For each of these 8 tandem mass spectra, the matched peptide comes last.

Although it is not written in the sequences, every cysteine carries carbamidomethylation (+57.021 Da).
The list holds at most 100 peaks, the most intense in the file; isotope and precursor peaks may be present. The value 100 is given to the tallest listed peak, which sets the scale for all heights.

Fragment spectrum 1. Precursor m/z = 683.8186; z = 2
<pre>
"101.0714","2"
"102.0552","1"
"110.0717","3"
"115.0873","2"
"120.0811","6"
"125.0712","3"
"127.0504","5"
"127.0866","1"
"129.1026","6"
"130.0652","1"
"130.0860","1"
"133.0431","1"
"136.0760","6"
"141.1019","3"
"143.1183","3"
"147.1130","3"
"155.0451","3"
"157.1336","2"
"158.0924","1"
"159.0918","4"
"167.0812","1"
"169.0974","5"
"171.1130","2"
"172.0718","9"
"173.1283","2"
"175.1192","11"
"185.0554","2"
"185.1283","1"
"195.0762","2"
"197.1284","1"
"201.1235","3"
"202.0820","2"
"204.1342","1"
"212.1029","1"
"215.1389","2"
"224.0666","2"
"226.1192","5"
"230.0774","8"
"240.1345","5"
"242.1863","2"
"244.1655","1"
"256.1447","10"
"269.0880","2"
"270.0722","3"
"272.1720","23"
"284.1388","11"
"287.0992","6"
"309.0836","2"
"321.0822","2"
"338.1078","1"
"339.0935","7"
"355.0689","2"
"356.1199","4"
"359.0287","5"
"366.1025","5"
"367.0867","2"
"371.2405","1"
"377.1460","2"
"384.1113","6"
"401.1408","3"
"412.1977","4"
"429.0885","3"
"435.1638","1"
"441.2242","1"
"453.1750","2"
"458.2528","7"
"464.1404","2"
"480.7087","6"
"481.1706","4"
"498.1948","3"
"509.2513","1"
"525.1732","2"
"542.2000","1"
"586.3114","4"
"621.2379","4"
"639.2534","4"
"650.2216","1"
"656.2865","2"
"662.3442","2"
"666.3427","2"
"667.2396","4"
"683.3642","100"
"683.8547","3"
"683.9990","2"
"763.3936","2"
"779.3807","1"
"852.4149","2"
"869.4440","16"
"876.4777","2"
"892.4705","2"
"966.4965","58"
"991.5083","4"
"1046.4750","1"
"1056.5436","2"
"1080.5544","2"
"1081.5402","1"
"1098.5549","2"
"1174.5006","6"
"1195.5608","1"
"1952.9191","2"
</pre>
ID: GNDNPWPQWPR (99%)
Bonds covered: 8 of 10
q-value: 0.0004
Residues whose order the peaks leave open: G1-N2, W6-P7
Matched peaks: y1 +R = 175.1192, y2 +P = 272.1720, y3 +W = 458.2528, y4 +Q = 586.3114, y6 +WP = 869.4440, y7 +P = 966.4965, y9 +DN = 1195.5608, b2 +GN = 172.0718, b3 +D = 287.0992, b4 +N = 401.1408, b5 +P = 498.1948, y1-NH3 = 158.0924, y3-NH3 = 441.2242, y5-NH3 = 666.3427, y6-NH3 = 852.4149, b2-NH3 = 155.0451, b3-H2O = 269.0880, b3-NH3 = 270.0722, b4-NH3 = 384.1113, b5-NH3 = 481.1706, b10-H2O = 1174.5006, internal ND-CO = 202.0820, internal NP = 212.1029, internal PQ = 226.1192, internal ND = 230.0774, internal PW-CO = 256.1447, internal PW = 284.1388, internal WPQ = 412.1977, internal PWPQ = 509.2513, imm. Q = 101.0714, imm. W = 159.0918

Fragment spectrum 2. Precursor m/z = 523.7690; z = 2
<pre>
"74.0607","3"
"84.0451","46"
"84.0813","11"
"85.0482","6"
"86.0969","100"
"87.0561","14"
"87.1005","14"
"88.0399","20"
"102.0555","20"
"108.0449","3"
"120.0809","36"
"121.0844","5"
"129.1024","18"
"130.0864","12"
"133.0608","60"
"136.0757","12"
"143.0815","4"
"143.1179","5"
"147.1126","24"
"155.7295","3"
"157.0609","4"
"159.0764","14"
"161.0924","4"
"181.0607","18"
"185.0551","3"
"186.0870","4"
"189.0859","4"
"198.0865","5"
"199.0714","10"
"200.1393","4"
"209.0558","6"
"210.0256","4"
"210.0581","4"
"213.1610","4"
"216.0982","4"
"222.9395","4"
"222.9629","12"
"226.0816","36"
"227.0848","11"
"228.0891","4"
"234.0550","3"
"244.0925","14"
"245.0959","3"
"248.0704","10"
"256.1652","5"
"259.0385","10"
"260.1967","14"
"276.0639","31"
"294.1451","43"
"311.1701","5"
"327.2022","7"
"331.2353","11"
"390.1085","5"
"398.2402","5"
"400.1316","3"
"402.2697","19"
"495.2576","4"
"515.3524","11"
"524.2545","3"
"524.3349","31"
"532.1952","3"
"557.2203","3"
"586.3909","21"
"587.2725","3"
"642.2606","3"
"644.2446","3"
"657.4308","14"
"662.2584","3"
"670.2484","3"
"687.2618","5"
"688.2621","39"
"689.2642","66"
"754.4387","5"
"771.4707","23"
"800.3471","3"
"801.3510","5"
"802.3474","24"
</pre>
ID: DCNAAIAALK (99%)
Bonds covered: 8 of 9
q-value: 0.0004
Protein's organism: Verticillium dahliae
Residues whose order the peaks leave open: D1-C2
Matched peaks: y1 +K = 147.1126, y2 +L = 260.1967, y3 +A = 331.2353, y4 +A = 402.2697, y5 +I = 515.3524, y6 +A = 586.3909, y7 +A = 657.4308, y8 +N = 771.4707, b2 +DC = 276.0639, b3 +N = 390.1085, y1-H2O = 129.1024, y1-NH3 = 130.0864, y8-NH3 = 754.4387, a1 = 88.0399, a2 = 248.0704, internal AAI = 256.1652, internal AAIA = 327.2022, imm. K-NH3 = 84.0813, imm. L/I = 86.0969, imm. N = 87.0561, imm. L/I M+1 = 87.1005

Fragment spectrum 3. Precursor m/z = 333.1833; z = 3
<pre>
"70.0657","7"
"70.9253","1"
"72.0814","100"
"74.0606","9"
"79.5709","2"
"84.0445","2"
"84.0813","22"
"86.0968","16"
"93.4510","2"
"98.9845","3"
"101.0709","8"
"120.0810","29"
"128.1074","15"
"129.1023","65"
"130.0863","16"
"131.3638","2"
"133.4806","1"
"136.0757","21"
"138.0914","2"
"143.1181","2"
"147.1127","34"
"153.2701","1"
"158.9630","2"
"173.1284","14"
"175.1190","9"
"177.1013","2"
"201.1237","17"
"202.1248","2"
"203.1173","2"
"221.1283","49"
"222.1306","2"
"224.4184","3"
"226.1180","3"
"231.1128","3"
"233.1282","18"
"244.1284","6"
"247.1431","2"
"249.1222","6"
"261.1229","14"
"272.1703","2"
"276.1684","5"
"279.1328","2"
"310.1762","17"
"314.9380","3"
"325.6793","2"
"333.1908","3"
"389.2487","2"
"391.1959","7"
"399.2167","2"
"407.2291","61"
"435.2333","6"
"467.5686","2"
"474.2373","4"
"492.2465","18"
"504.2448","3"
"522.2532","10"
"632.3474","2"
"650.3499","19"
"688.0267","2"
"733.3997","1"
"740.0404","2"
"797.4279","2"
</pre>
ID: VTFKDPYK (99%)
Bonds covered: 6 of 7
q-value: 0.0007
Protein's organism: Verticillium dahliae
Residues whose order the peaks leave open: V1-T2
Matched peaks: y1 +K = 147.1127, y1²⁺ = 74.0606, y2 +Y = 310.1762, y3 +P = 407.2291, y4 +D = 522.2532, y5 +K = 650.3499, y5²⁺ = 325.6793, y6 +F = 797.4279, y6²⁺ = 399.2167, b2 +VT = 201.1237, y1-H2O = 129.1023, y1-NH3 = 130.0863, y4-H2O = 504.2448, y5-H2O = 632.3474, a2 = 173.1284, internal TF-CO = 221.1283, internal TF-H2O = 231.1128, internal PY-CO = 233.1282, internal KD = 244.1284, internal TF = 249.1222, internal PY = 261.1229, internal FK = 276.1684, internal FKD = 391.1959, internal TFKD = 492.2465, imm. P = 70.0657, imm. V = 72.0814, imm. K-NH3 = 84.0813, imm. F = 120.0810, imm. Y = 136.0757, b2 M+1 = 202.1248, internal TF-CO M+1 = 222.1306

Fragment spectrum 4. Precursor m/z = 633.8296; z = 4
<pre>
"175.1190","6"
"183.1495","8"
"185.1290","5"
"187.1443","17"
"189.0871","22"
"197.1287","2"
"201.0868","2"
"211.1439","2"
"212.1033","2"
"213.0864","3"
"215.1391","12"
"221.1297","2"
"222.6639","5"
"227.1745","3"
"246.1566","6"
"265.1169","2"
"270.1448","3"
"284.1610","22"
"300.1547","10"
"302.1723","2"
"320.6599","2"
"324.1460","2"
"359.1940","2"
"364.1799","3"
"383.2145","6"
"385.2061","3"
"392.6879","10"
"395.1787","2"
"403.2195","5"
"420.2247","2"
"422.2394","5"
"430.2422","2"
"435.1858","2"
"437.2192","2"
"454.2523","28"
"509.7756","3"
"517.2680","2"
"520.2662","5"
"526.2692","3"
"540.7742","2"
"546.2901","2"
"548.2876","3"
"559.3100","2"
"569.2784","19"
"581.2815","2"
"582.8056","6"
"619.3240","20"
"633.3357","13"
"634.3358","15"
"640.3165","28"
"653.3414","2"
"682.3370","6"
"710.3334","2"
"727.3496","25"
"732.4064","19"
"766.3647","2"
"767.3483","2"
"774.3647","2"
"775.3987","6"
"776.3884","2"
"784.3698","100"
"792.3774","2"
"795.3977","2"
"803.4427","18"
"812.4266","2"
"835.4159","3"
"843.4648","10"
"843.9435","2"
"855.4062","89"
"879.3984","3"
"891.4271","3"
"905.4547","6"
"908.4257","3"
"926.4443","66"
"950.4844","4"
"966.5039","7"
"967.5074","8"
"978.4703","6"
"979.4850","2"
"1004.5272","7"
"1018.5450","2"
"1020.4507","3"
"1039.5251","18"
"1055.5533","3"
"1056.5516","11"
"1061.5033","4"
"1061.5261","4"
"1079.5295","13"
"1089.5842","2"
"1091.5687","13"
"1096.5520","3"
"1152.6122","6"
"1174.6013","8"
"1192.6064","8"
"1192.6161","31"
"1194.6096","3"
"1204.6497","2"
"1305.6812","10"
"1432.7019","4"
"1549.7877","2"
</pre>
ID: STITSVAWHPNSVLLAAGSADAHAR (99%)
Bonds covered: 18 of 24
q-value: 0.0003
Protein's organism: Verticillium dahliae
Residues whose order the peaks leave open: S1-T2, S5-W8, N11-V13
Matched peaks: y1 +R = 175.1190, y2 +A = 246.1566, y3 +H = 383.2145, y4 +A = 454.2523, y5 +D = 569.2784, y6 +A = 640.3165, y6²⁺ = 320.6599, y7 +S = 727.3496, y7²⁺ = 364.1799, y8 +G = 784.3698, y8²⁺ = 392.6879, y9 +A = 855.4062, y10 +A = 926.4443, y11 +L = 1039.5251, y11²⁺ = 520.2662, y12 +L = 1152.6122, y16²⁺ = 775.3987, y16³⁺ = 517.2680, y17²⁺ +H = 843.9435, b2 +ST = 189.0871, b3 +I = 302.1723, b4 +T = 403.2195, b10²⁺ = 540.7742, y8-H2O = 766.3647, y8-NH3 = 767.3483, y10-H2O = 908.4257, y17-NH3²⁺ = 835.4159, y21-H2O²⁺ = 1056.5516, b3-H2O = 284.1610, b4-H2O = 385.2061, b13-NH3²⁺ = 682.3370, internal LA = 185.1290, internal TI-CO = 187.1443, internal TI-H2O = 197.1287, internal PN = 212.1033, internal TI = 215.1391, internal LL = 227.1745, internal WH = 324.1460, internal TSVA = 359.1940

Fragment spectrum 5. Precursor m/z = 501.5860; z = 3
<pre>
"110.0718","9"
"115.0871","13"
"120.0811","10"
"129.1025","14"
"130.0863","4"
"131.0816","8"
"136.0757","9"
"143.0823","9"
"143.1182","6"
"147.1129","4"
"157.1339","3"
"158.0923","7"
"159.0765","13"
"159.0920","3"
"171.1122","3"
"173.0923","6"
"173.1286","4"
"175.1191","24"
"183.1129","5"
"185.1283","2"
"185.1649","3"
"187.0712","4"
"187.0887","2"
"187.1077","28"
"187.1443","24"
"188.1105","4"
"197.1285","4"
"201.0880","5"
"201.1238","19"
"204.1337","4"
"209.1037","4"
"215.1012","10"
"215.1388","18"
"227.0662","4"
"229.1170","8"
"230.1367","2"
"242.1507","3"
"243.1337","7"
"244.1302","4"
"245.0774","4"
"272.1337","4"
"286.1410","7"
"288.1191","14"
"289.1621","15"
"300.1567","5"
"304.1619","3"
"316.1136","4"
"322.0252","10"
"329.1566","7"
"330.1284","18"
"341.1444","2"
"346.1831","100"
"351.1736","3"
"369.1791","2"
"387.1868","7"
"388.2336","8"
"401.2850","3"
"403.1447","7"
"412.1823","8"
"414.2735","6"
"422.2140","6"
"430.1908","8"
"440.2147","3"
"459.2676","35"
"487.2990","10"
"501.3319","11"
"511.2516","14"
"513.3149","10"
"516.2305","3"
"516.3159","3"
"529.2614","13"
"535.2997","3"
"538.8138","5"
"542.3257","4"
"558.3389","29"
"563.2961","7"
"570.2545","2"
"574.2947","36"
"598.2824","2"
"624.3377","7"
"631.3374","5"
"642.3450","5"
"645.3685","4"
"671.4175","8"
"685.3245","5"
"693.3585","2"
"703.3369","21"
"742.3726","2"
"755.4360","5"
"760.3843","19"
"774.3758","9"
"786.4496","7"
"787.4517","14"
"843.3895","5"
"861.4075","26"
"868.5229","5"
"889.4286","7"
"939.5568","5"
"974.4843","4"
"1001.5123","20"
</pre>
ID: AATGEVISAEDLGGGR (99%)
Bonds covered: 12 of 15
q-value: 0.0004
Residues whose order the peaks leave open: G4-E5
Matched peaks: y1 +R = 175.1191, y3 +GG = 289.1621, y4 +G = 346.1831, y5 +L = 459.2676, y5²⁺ = 230.1367, y6 +D = 574.2947, y7 +E = 703.3369, y8 +A = 774.3758, y9 +S = 861.4075, y10 +I = 974.4843, b2 +AA = 143.0823, b3 +T = 244.1302, b5 +GE = 430.1908, b6 +V = 529.2614, b7 +I = 642.3450, y1-NH3 = 158.0923, y3-NH3 = 272.1337, y4-NH3 = 329.1566, y7-H2O = 685.3245, y9-H2O = 843.3895, b5-H2O = 412.1823, b6-H2O = 511.2516, b7-H2O = 624.3377, a2 = 115.0871, internal TG-CO = 131.0816, internal LG-CO = 143.1182, internal TG = 159.0765, internal LG = 171.1122, internal AT = 173.0923, internal IS-CO = 173.1286, internal IS-H2O = 183.1129, internal GE = 187.0712, internal AE = 201.0880, internal IS = 201.1238, internal ED-H2O = 227.0662, internal EV = 229.1170, internal ED = 245.0774, internal GEV = 286.1410, internal TGE = 288.1191, internal AED = 316.1136, internal TGEV = 387.1868, internal SAED = 403.1447

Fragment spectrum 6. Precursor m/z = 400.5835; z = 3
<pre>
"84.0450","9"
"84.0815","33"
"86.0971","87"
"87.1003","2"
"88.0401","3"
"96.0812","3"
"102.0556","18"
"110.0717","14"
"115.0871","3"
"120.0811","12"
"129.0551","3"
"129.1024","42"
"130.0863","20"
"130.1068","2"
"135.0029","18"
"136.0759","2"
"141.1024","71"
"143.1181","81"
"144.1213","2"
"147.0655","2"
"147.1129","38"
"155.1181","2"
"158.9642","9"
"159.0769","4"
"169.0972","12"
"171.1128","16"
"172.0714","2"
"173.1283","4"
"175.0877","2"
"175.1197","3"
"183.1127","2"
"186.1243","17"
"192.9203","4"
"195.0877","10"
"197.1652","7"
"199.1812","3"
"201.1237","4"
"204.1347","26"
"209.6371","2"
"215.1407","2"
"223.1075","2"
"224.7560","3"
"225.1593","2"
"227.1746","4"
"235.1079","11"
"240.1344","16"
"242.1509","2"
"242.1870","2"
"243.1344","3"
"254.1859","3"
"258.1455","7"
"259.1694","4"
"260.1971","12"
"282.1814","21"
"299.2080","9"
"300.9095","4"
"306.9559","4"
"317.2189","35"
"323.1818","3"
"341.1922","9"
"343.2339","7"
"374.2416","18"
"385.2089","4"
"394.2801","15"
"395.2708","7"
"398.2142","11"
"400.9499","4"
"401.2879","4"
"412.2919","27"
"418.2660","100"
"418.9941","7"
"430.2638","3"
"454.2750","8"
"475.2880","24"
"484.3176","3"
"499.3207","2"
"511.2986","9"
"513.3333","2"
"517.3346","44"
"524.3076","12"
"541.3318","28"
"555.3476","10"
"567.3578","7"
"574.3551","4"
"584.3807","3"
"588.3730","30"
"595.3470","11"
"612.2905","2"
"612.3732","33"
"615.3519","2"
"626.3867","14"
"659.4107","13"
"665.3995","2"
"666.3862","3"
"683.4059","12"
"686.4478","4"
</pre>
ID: DLLAKAASLGIK (99%)
Bonds covered: 6 of 11
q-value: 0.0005
Residues whose order the peaks leave open: D1-K5, S8-L9
Matched peaks: y1 +K = 147.1129, y2 +I = 260.1971, y3 +G = 317.2189, y5 +SL = 517.3346, y5²⁺ = 259.1694, y6 +A = 588.3730, y7 +A = 659.4107, b5 = 541.3318, b6 +A = 612.3732, b7 +A = 683.4059, y1-H2O = 129.1024, y1-NH3 = 130.0863, y2-H2O = 242.1870, y3-H2O = 299.2080, y4-H2O = 412.2919, y5-H2O = 499.3207, b5-NH3 = 524.3076, b6-NH3 = 595.3470, b7-H2O = 665.3995, b7-NH3 = 666.3862, a1 = 88.0401, a2 = 201.1237, a6 = 584.3807, internal SLG-H2O = 240.1344, internal SLG = 258.1455, imm. K-NH3 = 84.0815, imm. L/I = 86.0971, imm. L/I M+1 = 87.1003, y1-H2O M+1 = 130.1068

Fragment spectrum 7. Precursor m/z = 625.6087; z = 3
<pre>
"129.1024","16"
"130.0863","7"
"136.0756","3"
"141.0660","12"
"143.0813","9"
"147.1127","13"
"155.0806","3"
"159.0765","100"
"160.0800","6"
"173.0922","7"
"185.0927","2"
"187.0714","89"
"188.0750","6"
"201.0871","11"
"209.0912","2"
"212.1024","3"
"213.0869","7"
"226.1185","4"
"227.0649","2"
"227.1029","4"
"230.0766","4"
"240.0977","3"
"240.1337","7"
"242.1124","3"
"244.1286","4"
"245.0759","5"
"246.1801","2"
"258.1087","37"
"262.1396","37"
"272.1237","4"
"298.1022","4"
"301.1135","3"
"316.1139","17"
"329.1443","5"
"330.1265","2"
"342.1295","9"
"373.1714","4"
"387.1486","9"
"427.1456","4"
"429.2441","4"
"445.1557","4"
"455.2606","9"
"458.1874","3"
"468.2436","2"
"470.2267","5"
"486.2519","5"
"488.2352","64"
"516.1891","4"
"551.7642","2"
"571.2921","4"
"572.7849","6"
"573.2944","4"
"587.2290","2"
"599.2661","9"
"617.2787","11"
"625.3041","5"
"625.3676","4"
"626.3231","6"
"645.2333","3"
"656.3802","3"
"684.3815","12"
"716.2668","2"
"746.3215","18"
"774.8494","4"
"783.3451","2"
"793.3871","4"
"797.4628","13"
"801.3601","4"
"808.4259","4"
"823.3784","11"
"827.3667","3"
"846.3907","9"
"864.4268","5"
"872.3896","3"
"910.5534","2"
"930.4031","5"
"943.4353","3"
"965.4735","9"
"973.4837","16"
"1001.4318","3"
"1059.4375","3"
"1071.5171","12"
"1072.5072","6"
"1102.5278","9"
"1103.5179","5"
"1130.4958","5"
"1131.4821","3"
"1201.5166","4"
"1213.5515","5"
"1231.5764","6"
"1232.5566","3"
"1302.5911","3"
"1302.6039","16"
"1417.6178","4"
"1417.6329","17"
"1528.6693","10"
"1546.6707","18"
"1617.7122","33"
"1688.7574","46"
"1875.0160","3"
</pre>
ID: DAAAEDAEEKVEEPEDK (99%)
Bonds covered: 13 of 16
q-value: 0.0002
Protein's organism: Verticillium dahliae
Residues whose order the peaks leave open: D1-A2, K10-V11, P14-E15
Matched peaks: y1 +K = 147.1127, y2 +D = 262.1396, y4 +PE = 488.2352, y5 +E = 617.2787, y6 +E = 746.3215, y8 +KV = 973.4837, y9 +E = 1102.5278, y9²⁺ = 551.7642, y10 +E = 1231.5764, y11 +A = 1302.6039, y12 +D = 1417.6329, y13 +E = 1546.6707, y14 +A = 1617.7122, y15 +A = 1688.7574, b2 +DA = 187.0714, b3 +A = 258.1087, b4 +A = 329.1443, b5 +E = 458.1874, y1-H2O = 129.1024, y1-NH3 = 130.0863, y2-H2O = 244.1286, y3-H2O = 373.1714, y4-H2O = 470.2267, y5-H2O = 599.2661, y10-H2O = 1213.5515, y13-H2O = 1528.6693, b3-H2O = 240.0977, a2 = 159.0765, internal AA = 143.0813, internal AE-CO = 173.0922, internal AE = 201.0871, internal EP-H2O = 209.0912, internal ED-H2O = 227.0649, internal EP = 227.1029, internal ED = 245.0759, internal AAE = 272.1237, internal AED-H2O = 298.1022, internal AED = 316.1139, internal PED = 342.1295, internal AAED = 387.1486, internal EDAE = 445.1557, a2 M+1 = 160.0800, b2 M+1 = 188.0750

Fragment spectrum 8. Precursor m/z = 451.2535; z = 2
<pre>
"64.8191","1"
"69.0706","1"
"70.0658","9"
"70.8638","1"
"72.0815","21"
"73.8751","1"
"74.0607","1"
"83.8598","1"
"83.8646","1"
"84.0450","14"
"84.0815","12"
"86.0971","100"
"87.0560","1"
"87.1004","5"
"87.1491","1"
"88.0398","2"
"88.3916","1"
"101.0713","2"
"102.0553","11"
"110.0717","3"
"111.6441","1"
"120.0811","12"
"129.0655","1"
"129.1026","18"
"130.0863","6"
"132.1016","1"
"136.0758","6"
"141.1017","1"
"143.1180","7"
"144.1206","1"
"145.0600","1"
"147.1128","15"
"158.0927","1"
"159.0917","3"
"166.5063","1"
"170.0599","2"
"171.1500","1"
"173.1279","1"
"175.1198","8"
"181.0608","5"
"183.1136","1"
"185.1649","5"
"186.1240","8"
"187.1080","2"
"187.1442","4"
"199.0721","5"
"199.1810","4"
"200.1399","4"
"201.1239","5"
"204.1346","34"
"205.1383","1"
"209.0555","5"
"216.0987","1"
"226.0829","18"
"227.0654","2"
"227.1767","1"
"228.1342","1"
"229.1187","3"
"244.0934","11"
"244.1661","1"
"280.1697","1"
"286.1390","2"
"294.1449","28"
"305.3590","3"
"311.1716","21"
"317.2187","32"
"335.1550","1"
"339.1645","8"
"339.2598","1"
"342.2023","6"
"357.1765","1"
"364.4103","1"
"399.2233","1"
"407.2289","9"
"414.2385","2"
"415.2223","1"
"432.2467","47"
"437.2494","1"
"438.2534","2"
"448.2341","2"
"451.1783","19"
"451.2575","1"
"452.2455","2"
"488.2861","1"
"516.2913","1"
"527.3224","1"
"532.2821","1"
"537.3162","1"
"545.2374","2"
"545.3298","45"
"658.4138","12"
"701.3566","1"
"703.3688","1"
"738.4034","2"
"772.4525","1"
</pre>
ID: ENILDLGK (99%)
Bonds covered: 7 of 7
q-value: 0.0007
Protein's organism: Verticillium dahliae
Residues whose order the peaks leave open: none
Matched peaks: y1 +K = 147.1128, y2 +G = 204.1346, y3 +L = 317.2187, y4 +D = 432.2467, y5 +L = 545.3298, y6 +I = 658.4138, y7 +N = 772.4525, b2 +EN = 244.0934, b3 +I = 357.1765, y1-H2O = 129.1026, y1-NH3 = 130.0863, y2-H2O = 186.1240, y2-NH3 = 187.1080, y4-H2O = 414.2385, y4-NH3 = 415.2223, y5-H2O = 527.3224, b2-H2O = 226.0829, b2-NH3 = 227.0654, b3-H2O = 339.1645, a1 = 102.0553, a2 = 216.0987, internal IL-CO = 199.1810, internal NI-CO = 200.1399, internal LD-CO = 201.1239, internal IL = 227.1767, internal NI = 228.1342, internal LD = 229.1187, internal DLG = 286.1390, internal ILD = 342.2023, internal LDLG = 399.2233, imm. E-H2O = 84.0450, imm. K-NH3 = 84.0815, imm. L/I = 86.0971, imm. N = 87.0560, imm. D = 88.0398, imm. L/I M+1 = 87.1004, y2 M+1 = 205.1383

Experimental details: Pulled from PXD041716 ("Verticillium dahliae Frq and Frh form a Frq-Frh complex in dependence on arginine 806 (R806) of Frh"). The sample originates from Verticillium dahliae JR2. Proteins were cut into peptides with trypsin. The instrument in this experiment was Q Exactive HF. Where isotope peaks gave a fragment's charge, it was converted to its singly charged m/z.